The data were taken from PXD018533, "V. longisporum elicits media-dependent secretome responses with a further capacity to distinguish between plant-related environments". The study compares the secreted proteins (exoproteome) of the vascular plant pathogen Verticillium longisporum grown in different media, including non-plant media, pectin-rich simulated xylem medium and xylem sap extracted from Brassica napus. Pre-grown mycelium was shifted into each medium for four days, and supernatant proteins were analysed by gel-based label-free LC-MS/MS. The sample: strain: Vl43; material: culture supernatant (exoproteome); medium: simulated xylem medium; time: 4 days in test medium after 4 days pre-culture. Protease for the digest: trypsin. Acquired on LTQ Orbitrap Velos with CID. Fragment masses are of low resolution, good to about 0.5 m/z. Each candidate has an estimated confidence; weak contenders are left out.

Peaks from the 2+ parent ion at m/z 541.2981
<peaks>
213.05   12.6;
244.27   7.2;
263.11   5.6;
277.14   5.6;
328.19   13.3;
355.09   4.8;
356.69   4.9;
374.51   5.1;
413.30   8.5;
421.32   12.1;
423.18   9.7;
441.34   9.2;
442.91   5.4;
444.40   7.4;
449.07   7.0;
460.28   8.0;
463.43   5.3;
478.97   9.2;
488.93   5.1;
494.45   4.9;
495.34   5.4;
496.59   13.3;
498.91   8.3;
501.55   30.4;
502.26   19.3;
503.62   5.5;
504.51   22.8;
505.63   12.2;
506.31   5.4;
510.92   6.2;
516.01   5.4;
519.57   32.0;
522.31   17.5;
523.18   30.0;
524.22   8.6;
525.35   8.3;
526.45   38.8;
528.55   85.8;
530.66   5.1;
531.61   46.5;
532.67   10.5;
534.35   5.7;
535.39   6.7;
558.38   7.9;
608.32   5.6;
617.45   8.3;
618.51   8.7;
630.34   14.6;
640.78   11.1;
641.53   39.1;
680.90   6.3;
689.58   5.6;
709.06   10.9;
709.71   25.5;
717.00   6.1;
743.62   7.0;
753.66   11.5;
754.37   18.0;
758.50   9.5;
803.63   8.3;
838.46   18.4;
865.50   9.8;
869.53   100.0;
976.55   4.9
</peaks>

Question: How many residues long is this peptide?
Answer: Residues: 10.

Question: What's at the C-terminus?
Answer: K, that is, lysine.

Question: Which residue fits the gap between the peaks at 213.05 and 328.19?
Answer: Gap of 115.14 observed, consistent with residue mass 115.03 for aspartate (D).

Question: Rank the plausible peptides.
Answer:
- VLDLDPANPK (99%)

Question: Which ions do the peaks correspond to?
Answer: 213.05 is b2+ | 244.27 is y2+ | 328.19 is b3+ | 413.30 is a4+ | 423.18 is b4-H2O+ | 441.34 is b4+ | 526.45 is y5+ | 641.53 is y6+ | 754.37 is y7+ | 838.46 is b8+ | 869.53 is y8+

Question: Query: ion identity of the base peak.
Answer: The peak at m/z 869.53 belongs to y8+, i.e. the last 8 residues (DLDPANPK), charge 1+.

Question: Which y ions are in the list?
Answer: y2, y5, y6, y7 and y8.

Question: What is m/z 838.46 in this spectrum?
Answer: That peak, m/z 838.46, is b8+: the first 8 residues (VLDLDPAN), charge 1+.